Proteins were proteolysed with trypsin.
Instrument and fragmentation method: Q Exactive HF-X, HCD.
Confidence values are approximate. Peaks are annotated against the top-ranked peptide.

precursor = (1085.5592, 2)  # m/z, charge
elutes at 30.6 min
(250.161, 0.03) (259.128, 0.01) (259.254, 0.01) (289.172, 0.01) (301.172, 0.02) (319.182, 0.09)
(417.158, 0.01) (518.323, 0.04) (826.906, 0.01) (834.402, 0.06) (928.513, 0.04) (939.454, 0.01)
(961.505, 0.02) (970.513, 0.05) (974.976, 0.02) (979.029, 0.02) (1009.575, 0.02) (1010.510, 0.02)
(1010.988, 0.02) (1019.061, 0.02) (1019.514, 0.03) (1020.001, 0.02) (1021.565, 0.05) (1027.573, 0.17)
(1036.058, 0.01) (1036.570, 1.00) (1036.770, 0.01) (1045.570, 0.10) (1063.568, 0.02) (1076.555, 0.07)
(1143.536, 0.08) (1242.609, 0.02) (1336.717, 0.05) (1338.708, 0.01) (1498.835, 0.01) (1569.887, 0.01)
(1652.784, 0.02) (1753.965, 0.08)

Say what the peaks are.
1036.570  precursor-98^2
1027.573  y10
1045.570  b10-98
319.182  b3-98
1143.536  b10
1753.965  y17
1076.555  precursor-18^2
834.402  b7
1336.717  y13
518.323  y5
928.513  y9
250.161  b2
1242.609  b11
1010.510  b19^2
961.505  b19-98^2
1652.784  b15
974.976  b18^2
1498.835  y14
417.158  b3
826.906  b15^2
939.454  b17^2
1569.887  y15

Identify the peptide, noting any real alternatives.
R[Label:13C(6)]SS[Phospho]PSAR[Label:13C(6)]PPDVPGQQPQAAK[Label:2H(4)]
Reliability: 98%
Other candidates: none found

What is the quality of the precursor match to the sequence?
m/z (calc) = 1085.5589; error = +0.3 ppm.

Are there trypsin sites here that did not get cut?
It has none.